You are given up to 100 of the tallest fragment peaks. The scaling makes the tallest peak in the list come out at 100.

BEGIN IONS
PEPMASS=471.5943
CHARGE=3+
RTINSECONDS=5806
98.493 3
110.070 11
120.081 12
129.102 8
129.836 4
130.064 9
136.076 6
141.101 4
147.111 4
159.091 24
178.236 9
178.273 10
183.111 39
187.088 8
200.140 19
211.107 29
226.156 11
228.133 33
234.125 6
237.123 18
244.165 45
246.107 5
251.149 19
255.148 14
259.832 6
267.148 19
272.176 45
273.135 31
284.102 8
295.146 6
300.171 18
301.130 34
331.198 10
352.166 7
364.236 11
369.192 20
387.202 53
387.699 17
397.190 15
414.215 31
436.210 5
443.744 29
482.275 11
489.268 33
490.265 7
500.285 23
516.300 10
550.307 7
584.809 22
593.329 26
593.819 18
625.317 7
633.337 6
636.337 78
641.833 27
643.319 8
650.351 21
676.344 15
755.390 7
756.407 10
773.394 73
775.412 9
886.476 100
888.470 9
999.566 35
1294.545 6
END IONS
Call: LNWILHFGTSPK [99%]
Modifications: none | Molecular formula: C68H101N17O16 | Share of listed intensity explained: 74% | Precursor neutral mass: 1411.761 Da
Ions assigned: [(110.070, "H immonium"), (120.081, "F immonium"), (129.102, "y1-H2O"), (147.111, "y1"), (159.091, "W immonium"), (200.140, "a2"), (211.107, "b2-NH3"), (226.156, "y2-H2O"), (228.133, "b2"), (244.165, "y2"), (246.107, "GTS internal"), (251.149, "LH internal"), (272.176, "WI-CO internal"), (273.135, "NW-CO internal"), (300.171, "WI internal"), (301.130, "NW internal"), (331.198, "y3"), (364.236, "ILH internal"), (387.202, "y7^2+"), (397.190, "b3-NH3"), (414.215, "b3"), (443.744, "y8^2+"), (489.268, "y5"), (500.285, "y9^2+"), (584.809, "y10-NH3^2+"), (593.329, "y10^2+"), (625.317, "b11-NH3^2+"), (636.337, "y6"), (641.833, "y11-NH3^2+"), (650.351, "y11^2+"), (755.390, "y7-H2O"), (773.394, "y7"), (886.476, "y8"), (999.566, "y9")]

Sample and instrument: Yeast (Saccharomyces cerevisiae) strains expressing HA-tagged Tom40 or a Tom40-18 variant were compared with a pdr5-deletion strain carrying the empty p426-ADH vector, four replicates each. The design likely probes proteins associated with the mitochondrial outer membrane translocase Tom40. Sample conditions: organism: Saccharomyces cerevisiae. Cleavage enzyme: trypsin. Fragment ions were generated by HCD.